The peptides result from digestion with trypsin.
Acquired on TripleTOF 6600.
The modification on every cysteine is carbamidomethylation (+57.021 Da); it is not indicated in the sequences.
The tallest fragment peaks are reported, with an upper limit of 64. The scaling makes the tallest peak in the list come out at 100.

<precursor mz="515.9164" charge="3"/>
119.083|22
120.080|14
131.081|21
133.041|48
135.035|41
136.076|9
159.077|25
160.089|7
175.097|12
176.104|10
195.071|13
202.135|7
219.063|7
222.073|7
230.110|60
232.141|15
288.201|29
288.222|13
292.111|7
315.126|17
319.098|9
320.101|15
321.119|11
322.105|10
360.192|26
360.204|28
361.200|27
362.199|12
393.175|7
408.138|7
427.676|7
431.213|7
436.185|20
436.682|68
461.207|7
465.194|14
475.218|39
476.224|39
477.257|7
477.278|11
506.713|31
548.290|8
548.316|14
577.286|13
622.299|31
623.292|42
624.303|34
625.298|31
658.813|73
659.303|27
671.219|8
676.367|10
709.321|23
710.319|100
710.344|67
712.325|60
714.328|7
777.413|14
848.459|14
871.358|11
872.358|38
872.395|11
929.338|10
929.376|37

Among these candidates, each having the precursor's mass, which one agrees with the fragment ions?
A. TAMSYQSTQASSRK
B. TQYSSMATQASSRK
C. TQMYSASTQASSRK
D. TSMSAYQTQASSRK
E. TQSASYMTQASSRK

B
The number of matched b and y ions is 4 for A, 9 for B, 6 for C, 4 for D and 7 for E.

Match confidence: secure
Fragment assignments: y12^2+ (658.813), b2 (230.110), y7 (777.413), y8 (848.459), y5 (548.316), y11^2+ (577.286), y4 (477.278), y6 (676.367), Imm-Y (136.076), b3 (393.175), y13-17^2+ (714.328)